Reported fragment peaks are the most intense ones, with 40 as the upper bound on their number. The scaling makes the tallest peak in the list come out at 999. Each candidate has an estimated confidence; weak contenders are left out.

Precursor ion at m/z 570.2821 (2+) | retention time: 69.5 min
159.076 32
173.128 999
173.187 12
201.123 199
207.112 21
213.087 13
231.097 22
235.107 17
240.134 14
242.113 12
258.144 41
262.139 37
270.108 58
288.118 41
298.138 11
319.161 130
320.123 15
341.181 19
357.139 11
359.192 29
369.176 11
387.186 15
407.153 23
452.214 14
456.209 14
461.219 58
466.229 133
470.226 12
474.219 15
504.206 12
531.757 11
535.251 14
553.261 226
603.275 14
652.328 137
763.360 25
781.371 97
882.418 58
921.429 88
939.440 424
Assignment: SLGTEVSFGDK
Match probability: 0.99
Close rivals: none in contention
Modifications: none
Formula: C49H78N12O19
Calculated monoisotopic mass: 1138.5506 Da
Precursor error: -0.9 ppm
Share of listed intensity explained: 96%
Backbone bonds with an ion: 8 of 10
Source protein: Aspartate-semialdehyde dehydrogenase (asd, Q5LM52)
Location: 40-50
Observed mass: 1138.550 Da
Order not fixed by the main ion series: S1-L2, D10-K11
Peak identities:
159.08: int GT
173.13: a2
201.12: b2
207.11: int SF-CO
213.09: int TE-H2O
231.10: int TE
235.11: int SF
240.13: b3-H2O
258.14: b3
262.14: y2
270.11: int GTE-H2O
288.12: int GTE
319.16: y3
320.12: int FGD
341.18: b4-H2O
359.19: b4
387.19: int GTEV
407.15: int SFGD
461.22: y9-H2O++
466.23: y4
470.23: y9++
535.25: y5-H2O
553.26: y5
652.33: y6
763.36: y7-H2O
781.37: y7
882.42: y8
921.43: y9-H2O
939.44: y9

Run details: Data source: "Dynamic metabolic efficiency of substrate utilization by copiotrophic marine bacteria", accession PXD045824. Species listed for the study: Alteromonas macleodii and Ruegeria pomeroyi DSS-3. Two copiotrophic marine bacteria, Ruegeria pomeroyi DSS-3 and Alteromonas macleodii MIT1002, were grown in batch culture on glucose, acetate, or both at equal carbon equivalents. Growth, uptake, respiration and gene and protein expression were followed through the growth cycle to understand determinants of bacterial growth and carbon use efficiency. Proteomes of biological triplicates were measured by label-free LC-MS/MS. Sample details: strain: DSS-3; material: cells; medium: acetate. The digestion used trypsin. The measurements were made on Orbitrap Fusion.